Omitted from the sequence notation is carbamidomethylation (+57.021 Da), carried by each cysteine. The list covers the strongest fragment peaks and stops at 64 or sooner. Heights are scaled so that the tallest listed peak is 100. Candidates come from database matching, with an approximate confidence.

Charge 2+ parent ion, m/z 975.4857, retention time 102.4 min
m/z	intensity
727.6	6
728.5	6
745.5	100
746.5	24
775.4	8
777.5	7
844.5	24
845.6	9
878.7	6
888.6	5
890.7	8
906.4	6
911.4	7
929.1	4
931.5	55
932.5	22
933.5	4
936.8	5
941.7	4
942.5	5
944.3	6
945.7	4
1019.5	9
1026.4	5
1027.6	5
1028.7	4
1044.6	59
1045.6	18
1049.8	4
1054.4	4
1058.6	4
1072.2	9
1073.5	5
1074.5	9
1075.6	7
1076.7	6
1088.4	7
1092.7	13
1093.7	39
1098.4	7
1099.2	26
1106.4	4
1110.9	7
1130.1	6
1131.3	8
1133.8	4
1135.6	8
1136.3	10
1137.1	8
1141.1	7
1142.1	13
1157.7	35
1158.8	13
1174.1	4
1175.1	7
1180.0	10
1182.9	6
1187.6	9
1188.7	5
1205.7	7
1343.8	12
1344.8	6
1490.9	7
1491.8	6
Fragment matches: 745.5 [y8]; 844.5 [y9 +V]; 931.5 [y10 +S]; 1044.6 [y11 +L]; 1157.7 [y12 +I]; 1343.8 [y13 +W]; 1490.9 [y14 +F]; 906.4 [b7]; 1019.5 [b8 +L]; 1205.7 [b10 +SV]; 775.4 [b6-H2O]; 888.6 [b7-H2O]; 1187.6 [b10-H2O]; 746.5 [y8 M+1]; 845.6 [y9 M+1]; 932.5 [y10 M+1]; 1045.6 [y11 M+1]; 1158.8 [y12 M+1]; 1344.8 [y13 M+1]; 1491.8 [y14 M+1]
Best match: (+42.01)-SKSDFWILSVPSRGGSNA 90%
Elemental formula: C86H132N24O28 | Monoisotopic mass: 1948.9643 Da | Error: -3.8 ppm | Share of listed intensity explained: 57% | Cleavages seen: 7 of 17 | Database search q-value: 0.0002 | Source protein: V-type proton ATPase subunit C (vma5, Q9HDW6) | Protein positions: 2-19 | Observed mass: 1948.957 Da

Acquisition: Sample: Schizosaccharomyces pombe OY26. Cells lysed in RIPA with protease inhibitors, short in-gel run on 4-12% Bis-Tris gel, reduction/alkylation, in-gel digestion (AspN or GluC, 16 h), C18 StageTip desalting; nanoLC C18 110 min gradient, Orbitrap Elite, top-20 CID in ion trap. Conditions of this sample: strain: oy26; material: whole cell lysate; extract: in-gel digest with AspN. Digestion protease: Asp-N. MS2 spectra: CID, acquired on LTQ Orbitrap Elite. Fragments were measured at unit resolution, so match them within 0.5 m/z.